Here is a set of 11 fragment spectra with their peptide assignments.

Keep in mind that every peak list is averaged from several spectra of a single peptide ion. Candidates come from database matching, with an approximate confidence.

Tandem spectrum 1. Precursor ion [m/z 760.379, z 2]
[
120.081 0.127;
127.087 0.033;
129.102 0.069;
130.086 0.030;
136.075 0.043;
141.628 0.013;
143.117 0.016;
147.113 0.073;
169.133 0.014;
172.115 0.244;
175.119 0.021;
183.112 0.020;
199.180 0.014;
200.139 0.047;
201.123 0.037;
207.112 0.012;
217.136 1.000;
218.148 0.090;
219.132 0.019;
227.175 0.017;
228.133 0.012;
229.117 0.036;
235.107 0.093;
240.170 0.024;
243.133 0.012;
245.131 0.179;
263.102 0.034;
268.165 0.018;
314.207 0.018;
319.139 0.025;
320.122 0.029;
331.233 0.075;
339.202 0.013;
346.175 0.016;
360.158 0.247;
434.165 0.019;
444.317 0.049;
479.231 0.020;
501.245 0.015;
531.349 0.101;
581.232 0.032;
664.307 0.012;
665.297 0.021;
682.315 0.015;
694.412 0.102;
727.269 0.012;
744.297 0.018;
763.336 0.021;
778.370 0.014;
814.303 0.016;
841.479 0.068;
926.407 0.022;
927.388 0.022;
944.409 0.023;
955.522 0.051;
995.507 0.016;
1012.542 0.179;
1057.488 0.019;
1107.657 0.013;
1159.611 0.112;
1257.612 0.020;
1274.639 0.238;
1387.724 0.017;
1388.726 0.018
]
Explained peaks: 147.113 y1; 218.148 y2; 331.233 y3; 444.317 y4; 531.349 y5; 694.412 y6; 841.479 y7; 955.522 y8; 1012.542 y9; 245.131 b2; 360.158 b3; 129.102 y1-H2O; 130.086 y1-NH3; 200.139 y2-H2O; 201.123 y2-NH3; 314.207 y3-NH3; 1257.612 y11-H2O; 217.136 a2; 199.180 int LI-CO; 227.175 int LI; 229.117 int ID; 319.139 int GNF; 320.122 int F[+0.9840]GN; 120.081 immonium F; 136.075 immonium Y
Putative peptide: MIDF[+0.9840]GNFYSLIAK (99%)
Elemental formula: C72H106N14O20S; Protein's organism: Escherichia coli

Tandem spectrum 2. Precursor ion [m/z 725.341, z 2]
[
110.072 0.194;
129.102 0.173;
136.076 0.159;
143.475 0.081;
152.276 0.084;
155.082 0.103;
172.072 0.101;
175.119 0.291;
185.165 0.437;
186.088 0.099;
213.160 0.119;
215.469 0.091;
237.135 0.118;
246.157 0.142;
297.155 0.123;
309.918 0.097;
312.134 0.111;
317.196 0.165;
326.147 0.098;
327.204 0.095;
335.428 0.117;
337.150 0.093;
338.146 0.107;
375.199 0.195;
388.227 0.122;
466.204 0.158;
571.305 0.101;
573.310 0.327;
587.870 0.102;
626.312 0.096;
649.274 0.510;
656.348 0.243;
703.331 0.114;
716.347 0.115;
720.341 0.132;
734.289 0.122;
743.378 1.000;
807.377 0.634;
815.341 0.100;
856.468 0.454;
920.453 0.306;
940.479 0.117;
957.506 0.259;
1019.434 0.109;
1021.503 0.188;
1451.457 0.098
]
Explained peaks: 175.119 y1; 246.157 y2; 317.196 y3; 388.227 y4; 573.310 y6; 720.341 y7; 807.377 y8; 920.453 y9; 1021.503 y10; 186.088 b3; 656.348 y7-CH4SO; 703.331 y7-NH3; 743.378 y8-CH4SO; 856.468 y9-CH4SO; 957.506 y10-CH4SO; 716.347 parent-H2O++; 172.072 int GGG
Putative peptide: AGGGS[+27.9949]ATLSM[+15.9949]GQAAAR (90%); or [+27.9949]-AGGGSATLSM[+15.9949]GQAAAR (5%)
The doubt is over which residue is modified.
Elemental formula: C56H96N20O23S; Protein's organism: Escherichia coli

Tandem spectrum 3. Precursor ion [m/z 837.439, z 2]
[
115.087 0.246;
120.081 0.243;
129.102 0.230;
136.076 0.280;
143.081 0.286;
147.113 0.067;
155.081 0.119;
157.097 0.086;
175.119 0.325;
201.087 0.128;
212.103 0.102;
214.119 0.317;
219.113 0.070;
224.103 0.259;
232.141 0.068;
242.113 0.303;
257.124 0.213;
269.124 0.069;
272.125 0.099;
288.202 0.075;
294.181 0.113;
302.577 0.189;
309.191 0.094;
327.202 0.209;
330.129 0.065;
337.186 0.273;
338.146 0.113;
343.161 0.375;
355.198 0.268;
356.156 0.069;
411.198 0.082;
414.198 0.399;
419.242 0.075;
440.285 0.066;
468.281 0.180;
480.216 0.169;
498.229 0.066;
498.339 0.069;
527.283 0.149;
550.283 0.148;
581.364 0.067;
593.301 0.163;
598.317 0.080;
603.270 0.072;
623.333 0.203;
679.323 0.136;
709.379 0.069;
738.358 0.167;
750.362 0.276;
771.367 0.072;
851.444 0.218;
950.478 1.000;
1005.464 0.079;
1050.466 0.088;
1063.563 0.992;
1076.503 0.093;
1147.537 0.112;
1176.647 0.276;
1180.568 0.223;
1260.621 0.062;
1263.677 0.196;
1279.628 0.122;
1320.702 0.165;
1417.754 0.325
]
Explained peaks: 175.119 y1; 288.202 y2; 419.242 y3; 550.283 y4; 679.323 y5; 750.362 y6; 950.478 y8; 1063.563 y9; 1176.647 y10; 1263.677 y11; 1320.702 y12; 1417.754 y13; 709.379 y13++; 143.081 b1; 257.124 b2; 411.198 b4; 498.229 b5; 623.333 y11-H2O++; 480.216 b5-H2O; 593.301 b6-H2O; 115.087 a1; 155.081 int PG; 201.087 int AE; 212.103 int NP; 224.103 int PGS-H2O; 242.113 int PGS; 269.124 int NPG; 355.198 int PGSI; 356.156 int NPGS; 468.281 int PGSII; 581.364 int PGSIIL
Putative peptide: [+43.0058]-VNPGSIILSAEMMLR (99%)
Elemental formula: C71H124N20O22S2; Protein's organism: Escherichia coli

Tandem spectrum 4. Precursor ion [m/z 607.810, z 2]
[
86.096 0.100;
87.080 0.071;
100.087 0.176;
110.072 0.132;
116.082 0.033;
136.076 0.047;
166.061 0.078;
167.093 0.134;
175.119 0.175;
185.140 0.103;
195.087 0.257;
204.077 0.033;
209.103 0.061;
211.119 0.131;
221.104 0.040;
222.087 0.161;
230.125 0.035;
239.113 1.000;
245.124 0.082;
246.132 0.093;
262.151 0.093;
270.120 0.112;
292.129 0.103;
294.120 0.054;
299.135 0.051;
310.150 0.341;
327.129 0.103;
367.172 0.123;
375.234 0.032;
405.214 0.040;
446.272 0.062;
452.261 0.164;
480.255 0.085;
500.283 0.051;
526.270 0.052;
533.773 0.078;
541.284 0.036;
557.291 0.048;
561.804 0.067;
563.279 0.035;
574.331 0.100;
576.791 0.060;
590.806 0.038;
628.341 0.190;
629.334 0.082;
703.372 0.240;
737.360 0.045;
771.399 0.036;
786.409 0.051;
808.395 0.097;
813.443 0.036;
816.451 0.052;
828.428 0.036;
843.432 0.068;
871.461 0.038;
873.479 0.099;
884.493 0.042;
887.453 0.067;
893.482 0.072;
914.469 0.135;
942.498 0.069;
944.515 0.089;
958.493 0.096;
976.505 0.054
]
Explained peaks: 175.119 y1; 262.151 y2; 375.234 y3; 446.272 y4; 574.331 y5; 703.372 y6; 976.505 y9; 557.291 y10++; 239.113 b2; 310.150 b3; 367.172 b4; 245.124 y2-NH3; 887.453 y8-H2O; 958.493 y9-H2O; 221.104 b2-H2O; 211.119 a2; 209.103 int HA; 86.096 immonium L/I; 110.072 immonium H
Putative peptide: THAGI[+31.9898]EQAISR (99%)
Elemental formula: C49H83N17O19; Protein's organism: Escherichia coli

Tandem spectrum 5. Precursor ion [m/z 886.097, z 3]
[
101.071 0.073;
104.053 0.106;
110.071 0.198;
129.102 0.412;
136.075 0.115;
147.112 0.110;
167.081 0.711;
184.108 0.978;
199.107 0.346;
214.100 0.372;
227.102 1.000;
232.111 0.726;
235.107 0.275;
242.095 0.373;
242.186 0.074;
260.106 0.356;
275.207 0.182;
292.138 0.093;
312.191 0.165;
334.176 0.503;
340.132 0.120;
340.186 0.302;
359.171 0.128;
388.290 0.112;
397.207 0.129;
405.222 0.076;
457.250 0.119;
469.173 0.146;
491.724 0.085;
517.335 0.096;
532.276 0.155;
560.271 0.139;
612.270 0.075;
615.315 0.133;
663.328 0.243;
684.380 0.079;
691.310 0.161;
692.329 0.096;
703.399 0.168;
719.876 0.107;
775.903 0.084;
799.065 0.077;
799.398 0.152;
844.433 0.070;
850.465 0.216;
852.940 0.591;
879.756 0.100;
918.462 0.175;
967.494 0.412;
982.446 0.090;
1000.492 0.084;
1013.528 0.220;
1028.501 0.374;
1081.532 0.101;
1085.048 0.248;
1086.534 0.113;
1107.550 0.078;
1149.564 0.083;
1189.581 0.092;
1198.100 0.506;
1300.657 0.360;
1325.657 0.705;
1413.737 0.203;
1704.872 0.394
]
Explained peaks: 147.112 y1; 275.207 y2; 388.290 y3; 517.335 y4; 703.399 y6; 850.465 y7; 1013.528 y8; 1300.657 y10; 1413.737 y11; 775.903 y12++; 1704.872 y14; 852.940 y14++; 918.462 y15++; 1028.501 y17++; 1085.048 y18++; 1149.564 y19++; 129.102 y1-H2O; 844.433 y14-NH3++; 101.071 a1; 292.138 int PGH; 334.176 int IGY; 405.222 int PGHL; 104.053 immonium M; 110.071 immonium H; 136.075 immonium Y
Putative peptide: QTP[+31.9898]EIGYMPGHLTWYFGEELKK (99%)
Elemental formula: C123H178N28O36S; Protein's organism: Escherichia coli

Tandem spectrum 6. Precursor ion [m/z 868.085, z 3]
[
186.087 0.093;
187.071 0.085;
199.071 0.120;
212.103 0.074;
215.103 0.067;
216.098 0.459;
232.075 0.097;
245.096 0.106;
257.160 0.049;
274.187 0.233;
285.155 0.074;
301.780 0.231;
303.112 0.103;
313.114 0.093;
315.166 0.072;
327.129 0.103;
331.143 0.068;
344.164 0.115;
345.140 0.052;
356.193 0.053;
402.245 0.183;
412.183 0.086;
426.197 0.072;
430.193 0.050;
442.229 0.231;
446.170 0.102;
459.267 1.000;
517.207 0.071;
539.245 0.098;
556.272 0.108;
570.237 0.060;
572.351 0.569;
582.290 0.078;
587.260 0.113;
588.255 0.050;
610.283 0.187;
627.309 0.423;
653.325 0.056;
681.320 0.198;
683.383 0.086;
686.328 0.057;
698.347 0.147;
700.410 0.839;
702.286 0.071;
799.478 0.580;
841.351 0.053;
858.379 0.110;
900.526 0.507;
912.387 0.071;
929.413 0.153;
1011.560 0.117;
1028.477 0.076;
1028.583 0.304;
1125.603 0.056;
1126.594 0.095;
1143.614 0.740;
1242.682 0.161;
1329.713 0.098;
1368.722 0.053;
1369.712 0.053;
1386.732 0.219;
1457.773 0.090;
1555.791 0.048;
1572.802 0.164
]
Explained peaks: 274.187 y2; 402.245 y3; 459.267 y4; 572.351 y5; 700.410 y6; 799.478 y7; 900.526 y8; 1028.583 y9; 1143.614 y10; 1242.682 y11; 1329.713 y12; 1386.732 y13; 1457.773 y14; 1572.802 y15; 257.160 y2-NH3; 683.383 y6-NH3; 1011.560 y9-NH3; 1125.603 y10-H2O; 1126.594 y10-NH3; 1368.722 y13-H2O; 1369.712 y13-NH3; 539.245 b5-H2O; 610.283 b6-H2O; 681.320 b7-H2O; 186.087 int NA; 187.071 int DA; 215.103 int VD; 216.098 int AGS; 285.155 int VNA; 315.166 int AGSV; 327.129 int DQT-H2O; 345.140 int DQT; 356.193 int VNAA; 430.193 int SVDQ; 442.229 int EVVN
Putative peptide: [+58.0055]-GEVVNAAC[+58.0055]AVDAGSVDQTVQLGQVR (99%)
Elemental formula: C106H176N32O42S; Protein's organism: Escherichia coli

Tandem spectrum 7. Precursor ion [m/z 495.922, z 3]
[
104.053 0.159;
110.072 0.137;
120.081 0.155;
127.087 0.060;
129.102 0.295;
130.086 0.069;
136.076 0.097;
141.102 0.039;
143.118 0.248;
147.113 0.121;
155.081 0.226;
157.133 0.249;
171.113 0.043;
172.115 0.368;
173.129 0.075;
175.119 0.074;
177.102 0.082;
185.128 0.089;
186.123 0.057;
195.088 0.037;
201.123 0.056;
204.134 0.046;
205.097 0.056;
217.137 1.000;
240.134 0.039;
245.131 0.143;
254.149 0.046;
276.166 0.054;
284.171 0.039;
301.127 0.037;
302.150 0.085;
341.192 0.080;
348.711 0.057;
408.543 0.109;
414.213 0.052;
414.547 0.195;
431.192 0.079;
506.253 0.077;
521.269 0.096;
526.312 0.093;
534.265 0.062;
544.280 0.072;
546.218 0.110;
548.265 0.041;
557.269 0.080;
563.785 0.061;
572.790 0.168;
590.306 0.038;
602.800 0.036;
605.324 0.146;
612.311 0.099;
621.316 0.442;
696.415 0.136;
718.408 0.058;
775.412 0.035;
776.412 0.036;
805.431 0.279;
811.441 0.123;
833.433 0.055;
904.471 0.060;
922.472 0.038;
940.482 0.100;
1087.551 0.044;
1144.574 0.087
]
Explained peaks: 147.113 y1; 284.171 y2; 341.192 y3; 526.312 y4; 696.415 y6; 348.711 y6++; 811.441 y7; 940.482 y8; 1087.551 y9; 544.280 y9++; 1144.574 y10; 572.790 y10++; 621.316 y11++; 414.547 y11+++; 245.131 b2; 129.102 y1-H2O; 130.086 y1-NH3; 922.472 y8-H2O; 563.785 y10-H2O++; 612.311 y11-H2O++; 217.137 a2; 127.087 int PG-CO; 143.118 int GI-CO; 155.081 int PG; 171.113 int GI; 177.102 int GF-CO; 195.088 int GH; 205.097 int GF; 302.150 int PGF; 431.192 int PGFE; 546.218 int PGFED; 104.053 immonium M; 110.072 immonium H; 120.081 immonium F
Putative peptide: MIPGFEDGIK[+57.0215]GHK (85%); or MIPGFEDGIKGH[+57.0215]K (15%)
The doubt is over which residue is modified.
Elemental formula: C66H104N18O19S; Protein's organism: Escherichia coli

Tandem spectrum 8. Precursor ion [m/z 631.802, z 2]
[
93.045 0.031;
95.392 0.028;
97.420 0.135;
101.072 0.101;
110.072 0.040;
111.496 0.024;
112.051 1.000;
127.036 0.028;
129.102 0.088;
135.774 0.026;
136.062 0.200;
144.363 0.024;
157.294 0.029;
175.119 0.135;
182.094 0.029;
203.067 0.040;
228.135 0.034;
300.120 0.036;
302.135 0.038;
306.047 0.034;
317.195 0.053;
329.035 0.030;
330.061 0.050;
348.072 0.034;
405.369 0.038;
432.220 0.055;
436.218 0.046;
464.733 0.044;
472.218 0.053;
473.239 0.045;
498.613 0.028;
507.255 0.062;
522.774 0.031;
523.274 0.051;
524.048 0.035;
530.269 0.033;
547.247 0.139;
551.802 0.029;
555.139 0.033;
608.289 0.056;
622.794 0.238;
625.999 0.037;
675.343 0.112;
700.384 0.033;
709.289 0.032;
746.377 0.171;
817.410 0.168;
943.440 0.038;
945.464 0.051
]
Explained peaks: 175.119 y1; 317.195 y3; 432.220 y4; 547.247 y5; 675.343 y6; 746.377 y7; 817.410 y8; 945.464 y9; 473.239 y9++; 203.067 b2; 464.733 y9-NH3++; 300.120 b3-H2O; 622.794 parent-H2O++; 101.072 immonium Q
Putative peptide: SDV[+15.9949]QAAKDDAAR (99%)
Elemental formula: C49H83N17O22; Protein's organism: Escherichia coli

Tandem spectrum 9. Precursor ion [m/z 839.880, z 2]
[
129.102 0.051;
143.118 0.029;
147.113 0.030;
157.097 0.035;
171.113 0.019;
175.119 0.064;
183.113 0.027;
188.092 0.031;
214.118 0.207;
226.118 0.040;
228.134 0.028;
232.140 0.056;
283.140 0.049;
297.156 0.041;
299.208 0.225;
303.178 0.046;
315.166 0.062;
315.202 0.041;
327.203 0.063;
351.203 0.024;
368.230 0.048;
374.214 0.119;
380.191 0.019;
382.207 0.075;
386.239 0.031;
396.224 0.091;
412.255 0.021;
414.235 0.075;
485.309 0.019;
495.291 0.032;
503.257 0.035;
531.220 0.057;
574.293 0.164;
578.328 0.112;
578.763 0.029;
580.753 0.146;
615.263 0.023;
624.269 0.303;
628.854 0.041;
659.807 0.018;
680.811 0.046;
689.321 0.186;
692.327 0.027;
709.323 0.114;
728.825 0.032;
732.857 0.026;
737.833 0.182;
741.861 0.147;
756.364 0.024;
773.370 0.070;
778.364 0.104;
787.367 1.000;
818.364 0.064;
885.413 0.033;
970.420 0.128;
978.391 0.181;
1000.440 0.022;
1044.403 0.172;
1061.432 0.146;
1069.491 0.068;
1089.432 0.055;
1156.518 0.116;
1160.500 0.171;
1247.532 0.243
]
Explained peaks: 175.119 y1; 232.140 y2; 303.178 y3; 374.214 y4; 503.257 y5; 574.293 y6; 689.321 y7; 818.364 y8; 978.391 y9; 157.097 b2; 214.118 b3; 327.203 b4; 414.235 b5; 396.224 b5-H2O; 495.291 b6-H2O; 129.102 a2; 299.208 a4; 386.239 a5; 228.134 int GGL; 315.166 int GGLS
Putative peptide: VGGLSVM[+57.0215]C[+57.0215]EDAEAAGR (99%)
Elemental formula: C66H111N21O26S2; Protein's organism: Escherichia coli

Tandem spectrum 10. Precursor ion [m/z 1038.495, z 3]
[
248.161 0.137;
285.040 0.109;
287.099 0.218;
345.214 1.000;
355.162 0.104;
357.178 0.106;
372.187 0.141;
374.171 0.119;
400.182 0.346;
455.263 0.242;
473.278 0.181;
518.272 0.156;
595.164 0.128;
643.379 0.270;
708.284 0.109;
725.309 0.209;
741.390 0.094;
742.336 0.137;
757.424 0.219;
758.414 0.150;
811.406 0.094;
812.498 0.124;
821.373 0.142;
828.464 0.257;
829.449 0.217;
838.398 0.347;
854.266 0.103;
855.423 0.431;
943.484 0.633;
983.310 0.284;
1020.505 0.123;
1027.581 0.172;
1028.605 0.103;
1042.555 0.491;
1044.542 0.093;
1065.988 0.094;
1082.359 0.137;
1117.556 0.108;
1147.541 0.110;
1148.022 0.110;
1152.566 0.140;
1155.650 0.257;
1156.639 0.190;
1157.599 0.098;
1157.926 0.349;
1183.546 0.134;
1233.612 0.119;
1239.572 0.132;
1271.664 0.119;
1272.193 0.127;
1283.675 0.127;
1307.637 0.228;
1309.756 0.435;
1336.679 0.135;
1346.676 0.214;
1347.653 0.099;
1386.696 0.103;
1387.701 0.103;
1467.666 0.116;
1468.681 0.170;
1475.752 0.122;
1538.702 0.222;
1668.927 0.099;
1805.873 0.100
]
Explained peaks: 248.161 y2; 345.214 y3; 473.278 y4; 643.379 y6; 757.424 y7; 828.464 y8; 943.484 y9; 1042.555 y10; 1155.650 y11; 1386.696 y13; 287.099 b3; 400.182 b4; 742.336 b7; 855.423 b8; 455.263 y4-H2O; 725.309 b7-NH3; 838.398 b8-NH3; 372.187 a4; 1156.639 y11 isotope; 1387.701 y13 isotope
Putative peptide: NDGLIDNLPQGC[+57.0215]CVEVAC[+57.0215]LVDANGIQPTK (99%)
Elemental formula: C129H213N37O46S3; Protein's organism: Escherichia coli

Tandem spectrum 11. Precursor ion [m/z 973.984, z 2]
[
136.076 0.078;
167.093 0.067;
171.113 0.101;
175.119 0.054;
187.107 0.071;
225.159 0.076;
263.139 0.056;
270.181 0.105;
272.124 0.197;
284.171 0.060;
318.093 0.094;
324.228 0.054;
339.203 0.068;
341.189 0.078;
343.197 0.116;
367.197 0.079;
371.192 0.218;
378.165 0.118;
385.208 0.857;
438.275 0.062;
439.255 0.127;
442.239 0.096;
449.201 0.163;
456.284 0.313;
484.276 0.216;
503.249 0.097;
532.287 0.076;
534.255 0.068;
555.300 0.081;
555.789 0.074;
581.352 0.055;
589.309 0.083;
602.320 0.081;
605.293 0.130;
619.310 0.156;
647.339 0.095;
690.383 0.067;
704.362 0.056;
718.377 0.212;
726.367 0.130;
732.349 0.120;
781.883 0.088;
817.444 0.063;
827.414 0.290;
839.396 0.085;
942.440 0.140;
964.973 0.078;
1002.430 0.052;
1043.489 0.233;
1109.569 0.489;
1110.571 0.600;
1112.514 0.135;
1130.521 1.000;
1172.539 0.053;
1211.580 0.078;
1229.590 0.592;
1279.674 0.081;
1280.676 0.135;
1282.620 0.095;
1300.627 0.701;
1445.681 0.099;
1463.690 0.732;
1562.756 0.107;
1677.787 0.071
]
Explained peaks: 341.189 y2; 442.239 y3; 589.309 y4; 726.367 y5; 827.414 y6; 942.440 y7; 1043.489 y8; 1130.521 y9; 1229.590 y10; 1300.627 y11; 1463.690 y12; 732.349 y12++; 1562.756 y13; 781.883 y13++; 1677.787 y14; 839.396 y14++; 171.113 b2; 270.181 b3; 385.208 b4; 484.276 b5; 647.339 b6; 718.377 b7; 817.444 b8; 1112.514 y9-H2O; 1211.580 y10-H2O; 1282.620 y11-H2O; 1445.681 y12-H2O; 367.197 b4-H2O; 456.284 a5; 690.383 a7; 964.973 parent-H2O++; 187.107 int VS; 263.139 int VY; 272.124 int GVD; 371.192 int GVDV; 378.165 int DVY; 449.201 int DVYA; 136.076 immonium Y
Putative peptide: LGVDVYAVSTDTHFTH[+57.0215]K (95%); or LGVDVYAVSTDTHFTHK[+57.0215] (5%)
The doubt is over which residue is modified.
Elemental formula: C87H131N23O28; Protein's organism: Escherichia coli

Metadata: Biological source: Escherichia coli. The fragmentation method was HCD.